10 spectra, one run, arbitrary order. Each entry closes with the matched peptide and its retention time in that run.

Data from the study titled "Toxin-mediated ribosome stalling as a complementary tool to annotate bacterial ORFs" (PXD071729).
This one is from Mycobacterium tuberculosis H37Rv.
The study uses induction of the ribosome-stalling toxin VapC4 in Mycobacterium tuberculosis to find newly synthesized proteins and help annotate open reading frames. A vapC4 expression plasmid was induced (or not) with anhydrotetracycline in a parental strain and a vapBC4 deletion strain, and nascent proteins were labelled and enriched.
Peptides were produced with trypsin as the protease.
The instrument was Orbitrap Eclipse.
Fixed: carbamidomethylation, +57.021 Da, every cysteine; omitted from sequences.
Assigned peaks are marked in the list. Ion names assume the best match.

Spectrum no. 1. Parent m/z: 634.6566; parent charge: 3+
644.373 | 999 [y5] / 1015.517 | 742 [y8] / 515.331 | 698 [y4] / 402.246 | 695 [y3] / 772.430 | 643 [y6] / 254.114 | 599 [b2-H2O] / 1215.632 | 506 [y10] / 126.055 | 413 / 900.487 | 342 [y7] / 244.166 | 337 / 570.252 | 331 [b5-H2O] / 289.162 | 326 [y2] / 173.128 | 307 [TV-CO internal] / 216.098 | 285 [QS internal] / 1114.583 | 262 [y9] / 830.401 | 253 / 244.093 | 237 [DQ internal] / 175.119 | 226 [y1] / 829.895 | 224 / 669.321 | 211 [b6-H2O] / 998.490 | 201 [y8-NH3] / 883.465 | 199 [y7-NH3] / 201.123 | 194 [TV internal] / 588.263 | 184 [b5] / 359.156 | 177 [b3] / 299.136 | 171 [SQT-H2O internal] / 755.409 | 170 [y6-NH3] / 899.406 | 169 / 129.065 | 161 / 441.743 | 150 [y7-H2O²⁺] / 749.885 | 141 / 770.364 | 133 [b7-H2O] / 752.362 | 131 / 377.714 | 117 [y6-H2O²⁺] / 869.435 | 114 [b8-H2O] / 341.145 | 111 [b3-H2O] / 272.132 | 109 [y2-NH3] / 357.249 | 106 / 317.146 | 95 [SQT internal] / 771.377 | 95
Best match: [Acetyl]-TQSQTVTVDQQEILNR
P(correct): 99%
Elution time: 72.5 minutes

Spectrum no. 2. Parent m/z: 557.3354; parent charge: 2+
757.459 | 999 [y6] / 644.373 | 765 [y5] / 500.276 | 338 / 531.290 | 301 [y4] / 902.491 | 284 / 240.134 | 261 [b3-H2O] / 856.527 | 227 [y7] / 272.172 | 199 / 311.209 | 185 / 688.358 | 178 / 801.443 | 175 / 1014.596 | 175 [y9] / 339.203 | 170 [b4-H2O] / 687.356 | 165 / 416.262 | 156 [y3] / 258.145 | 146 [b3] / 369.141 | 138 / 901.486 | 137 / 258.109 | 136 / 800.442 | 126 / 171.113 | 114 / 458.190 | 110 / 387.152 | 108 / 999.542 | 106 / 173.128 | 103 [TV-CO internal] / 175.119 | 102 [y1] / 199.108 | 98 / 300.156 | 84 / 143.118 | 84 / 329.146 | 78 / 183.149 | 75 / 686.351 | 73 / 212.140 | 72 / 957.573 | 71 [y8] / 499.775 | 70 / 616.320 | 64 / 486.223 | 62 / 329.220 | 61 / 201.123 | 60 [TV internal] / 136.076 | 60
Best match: VGTVIIDQLR
P(correct): 99%
Elution time: 77.1 minutes

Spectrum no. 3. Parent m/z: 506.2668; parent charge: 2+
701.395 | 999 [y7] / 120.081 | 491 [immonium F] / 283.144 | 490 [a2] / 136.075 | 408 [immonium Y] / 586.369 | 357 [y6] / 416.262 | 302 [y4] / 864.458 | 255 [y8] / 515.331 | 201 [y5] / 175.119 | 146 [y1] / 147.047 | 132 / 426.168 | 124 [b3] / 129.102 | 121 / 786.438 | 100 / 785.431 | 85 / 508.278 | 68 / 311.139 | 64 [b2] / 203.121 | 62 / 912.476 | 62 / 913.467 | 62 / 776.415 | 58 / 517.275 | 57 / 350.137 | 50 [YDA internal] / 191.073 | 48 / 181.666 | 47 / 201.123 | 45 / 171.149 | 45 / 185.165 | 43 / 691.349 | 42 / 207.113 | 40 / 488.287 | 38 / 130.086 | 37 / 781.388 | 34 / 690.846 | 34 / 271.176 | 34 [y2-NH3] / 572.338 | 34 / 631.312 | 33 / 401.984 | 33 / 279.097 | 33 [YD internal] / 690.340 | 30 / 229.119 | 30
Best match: FYDAVGALR
P(correct): 99%
Elution time: 70.4 minutes

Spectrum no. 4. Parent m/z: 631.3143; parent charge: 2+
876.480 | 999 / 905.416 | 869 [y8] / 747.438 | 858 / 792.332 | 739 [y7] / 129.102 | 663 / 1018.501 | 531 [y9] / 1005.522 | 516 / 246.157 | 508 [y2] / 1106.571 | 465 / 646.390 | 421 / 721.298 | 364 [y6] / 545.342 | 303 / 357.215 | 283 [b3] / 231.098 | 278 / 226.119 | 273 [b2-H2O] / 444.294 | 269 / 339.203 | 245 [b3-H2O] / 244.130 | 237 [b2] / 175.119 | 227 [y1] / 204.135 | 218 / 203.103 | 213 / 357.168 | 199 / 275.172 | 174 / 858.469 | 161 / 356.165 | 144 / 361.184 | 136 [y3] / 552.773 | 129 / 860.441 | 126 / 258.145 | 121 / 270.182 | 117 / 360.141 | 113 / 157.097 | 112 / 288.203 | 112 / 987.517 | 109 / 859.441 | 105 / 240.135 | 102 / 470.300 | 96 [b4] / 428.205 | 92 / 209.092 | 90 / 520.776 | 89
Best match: DKLLANMDDAR
P(correct): 99%
Probably mixed in: GVTEETTTGVLR, charge 2, m/z 631.83; its peaks: b2 (157.097); b3 (258.145); y2 (288.203); y4 (444.294); y5 (545.342); y6 (646.390); y7 (747.438); y8 (876.480); y9 (1005.522); y10 (1106.571)
Elution time: 53.2 minutes

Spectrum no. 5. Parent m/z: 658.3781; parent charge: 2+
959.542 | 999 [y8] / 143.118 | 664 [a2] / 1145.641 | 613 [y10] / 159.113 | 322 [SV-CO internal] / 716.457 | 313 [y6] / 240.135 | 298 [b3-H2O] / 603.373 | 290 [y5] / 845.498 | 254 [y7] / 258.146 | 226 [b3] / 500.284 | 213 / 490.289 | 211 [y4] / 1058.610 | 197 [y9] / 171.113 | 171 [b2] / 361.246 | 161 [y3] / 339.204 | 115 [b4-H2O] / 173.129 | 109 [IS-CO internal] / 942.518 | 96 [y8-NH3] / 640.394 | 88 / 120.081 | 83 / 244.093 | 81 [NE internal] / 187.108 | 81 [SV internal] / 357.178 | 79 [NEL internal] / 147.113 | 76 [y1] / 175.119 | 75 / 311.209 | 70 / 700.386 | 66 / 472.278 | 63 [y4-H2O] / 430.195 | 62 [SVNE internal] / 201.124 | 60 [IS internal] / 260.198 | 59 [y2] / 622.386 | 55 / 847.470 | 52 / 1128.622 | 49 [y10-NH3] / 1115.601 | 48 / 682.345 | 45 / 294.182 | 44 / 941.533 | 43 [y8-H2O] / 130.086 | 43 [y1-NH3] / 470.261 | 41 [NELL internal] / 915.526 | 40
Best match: GISVNELLETIK
P(correct): 99%
Elution time: 105.5 minutes

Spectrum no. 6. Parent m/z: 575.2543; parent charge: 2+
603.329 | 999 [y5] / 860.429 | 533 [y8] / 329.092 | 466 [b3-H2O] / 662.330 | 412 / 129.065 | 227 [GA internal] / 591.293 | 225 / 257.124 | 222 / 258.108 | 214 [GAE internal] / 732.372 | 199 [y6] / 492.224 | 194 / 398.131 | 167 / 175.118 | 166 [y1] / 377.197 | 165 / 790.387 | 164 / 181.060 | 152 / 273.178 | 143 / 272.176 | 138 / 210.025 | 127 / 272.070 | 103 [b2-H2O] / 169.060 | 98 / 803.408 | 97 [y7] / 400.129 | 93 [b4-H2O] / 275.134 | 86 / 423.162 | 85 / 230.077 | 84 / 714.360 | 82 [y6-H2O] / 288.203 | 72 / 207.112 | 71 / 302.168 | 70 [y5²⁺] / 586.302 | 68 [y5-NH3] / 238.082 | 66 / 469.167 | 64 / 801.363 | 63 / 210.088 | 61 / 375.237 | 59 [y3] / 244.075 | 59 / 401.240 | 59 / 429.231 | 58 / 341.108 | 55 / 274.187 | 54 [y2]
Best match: ECGAEPMTVR
P(correct): 99%
Probably mixed in: EGGDGAAVDAMR, charge 2, m/z 574.75; its peaks: y3 (377.197); y4 (492.224); y5 (591.293); y6 (662.330); y8 (790.387)
Elution time: 38.8 minutes

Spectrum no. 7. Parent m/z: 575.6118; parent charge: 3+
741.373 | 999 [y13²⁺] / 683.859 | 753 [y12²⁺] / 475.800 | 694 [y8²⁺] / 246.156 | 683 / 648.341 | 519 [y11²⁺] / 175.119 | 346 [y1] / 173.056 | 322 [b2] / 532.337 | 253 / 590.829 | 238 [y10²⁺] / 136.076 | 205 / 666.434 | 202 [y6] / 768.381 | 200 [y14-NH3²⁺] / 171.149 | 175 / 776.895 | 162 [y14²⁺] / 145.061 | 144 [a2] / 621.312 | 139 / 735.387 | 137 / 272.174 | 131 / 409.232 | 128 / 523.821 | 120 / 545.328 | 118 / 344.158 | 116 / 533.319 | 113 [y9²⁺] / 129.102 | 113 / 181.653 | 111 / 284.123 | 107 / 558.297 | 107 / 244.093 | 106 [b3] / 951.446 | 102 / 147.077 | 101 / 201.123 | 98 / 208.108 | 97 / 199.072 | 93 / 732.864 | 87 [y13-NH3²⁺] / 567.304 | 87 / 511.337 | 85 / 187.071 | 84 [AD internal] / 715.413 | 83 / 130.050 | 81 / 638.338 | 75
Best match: DGADADDDQRPAPLLR
P(correct): 99%
Elution time: 51.9 minutes

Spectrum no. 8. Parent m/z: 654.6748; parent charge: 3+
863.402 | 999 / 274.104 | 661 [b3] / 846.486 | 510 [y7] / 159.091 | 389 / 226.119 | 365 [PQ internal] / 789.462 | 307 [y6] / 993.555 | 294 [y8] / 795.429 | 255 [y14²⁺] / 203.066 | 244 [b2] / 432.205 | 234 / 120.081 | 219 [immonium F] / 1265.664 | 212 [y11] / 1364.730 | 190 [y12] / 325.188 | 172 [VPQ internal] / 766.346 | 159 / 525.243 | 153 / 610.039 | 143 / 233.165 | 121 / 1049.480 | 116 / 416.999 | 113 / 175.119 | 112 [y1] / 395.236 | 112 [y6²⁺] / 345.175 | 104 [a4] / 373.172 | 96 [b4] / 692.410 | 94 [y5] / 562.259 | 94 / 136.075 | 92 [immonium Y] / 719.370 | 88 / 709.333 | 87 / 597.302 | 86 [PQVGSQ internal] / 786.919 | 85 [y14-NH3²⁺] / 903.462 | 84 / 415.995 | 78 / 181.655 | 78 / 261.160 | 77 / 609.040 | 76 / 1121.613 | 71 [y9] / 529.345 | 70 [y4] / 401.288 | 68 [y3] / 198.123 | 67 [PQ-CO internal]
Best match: SDAVPQVGSQFGPYQLLR
P(correct): 99%
Probably mixed in: FLWPGFGENSR, charge 2, m/z 655.32; its peaks: b2 (261.160); y5 (562.259); y7 (766.346); y8 (863.402); y9 (1049.480)
Elution time: 99.5 minutes

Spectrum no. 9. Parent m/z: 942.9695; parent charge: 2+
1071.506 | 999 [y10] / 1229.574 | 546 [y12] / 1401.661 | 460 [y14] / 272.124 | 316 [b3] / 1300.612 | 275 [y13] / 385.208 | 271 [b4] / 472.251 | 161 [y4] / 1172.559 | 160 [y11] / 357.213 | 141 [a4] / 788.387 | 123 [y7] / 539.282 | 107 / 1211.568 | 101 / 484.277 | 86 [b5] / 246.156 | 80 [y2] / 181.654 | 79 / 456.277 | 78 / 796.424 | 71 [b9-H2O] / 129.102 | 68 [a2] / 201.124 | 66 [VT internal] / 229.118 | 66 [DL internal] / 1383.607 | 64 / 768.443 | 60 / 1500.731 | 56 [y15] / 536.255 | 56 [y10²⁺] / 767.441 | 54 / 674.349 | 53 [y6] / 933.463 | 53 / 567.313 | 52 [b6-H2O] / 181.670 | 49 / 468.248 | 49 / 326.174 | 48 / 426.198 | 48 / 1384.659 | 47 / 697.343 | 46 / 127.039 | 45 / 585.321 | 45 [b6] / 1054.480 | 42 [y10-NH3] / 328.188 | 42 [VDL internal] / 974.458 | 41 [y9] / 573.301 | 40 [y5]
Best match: GVDLVTAGTPGENTTPEAR
P(correct): 99%
Elution time: 63.2 minutes

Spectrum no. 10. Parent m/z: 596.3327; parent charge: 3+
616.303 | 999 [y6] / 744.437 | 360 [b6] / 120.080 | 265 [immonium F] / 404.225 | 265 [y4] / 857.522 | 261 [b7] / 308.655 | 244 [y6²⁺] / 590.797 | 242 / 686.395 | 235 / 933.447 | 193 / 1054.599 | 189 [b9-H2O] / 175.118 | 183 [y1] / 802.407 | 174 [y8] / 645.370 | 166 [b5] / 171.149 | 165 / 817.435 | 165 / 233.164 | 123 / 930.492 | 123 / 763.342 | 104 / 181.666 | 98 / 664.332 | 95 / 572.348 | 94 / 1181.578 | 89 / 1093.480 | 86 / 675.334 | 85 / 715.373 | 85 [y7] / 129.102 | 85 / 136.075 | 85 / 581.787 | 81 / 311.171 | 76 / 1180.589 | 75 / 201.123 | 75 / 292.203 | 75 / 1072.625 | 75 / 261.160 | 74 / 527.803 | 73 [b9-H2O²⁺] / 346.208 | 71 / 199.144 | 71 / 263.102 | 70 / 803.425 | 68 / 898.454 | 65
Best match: FRDLIVLQSVPDAASR
P(correct): 99%
Elution time: 94.2 minutes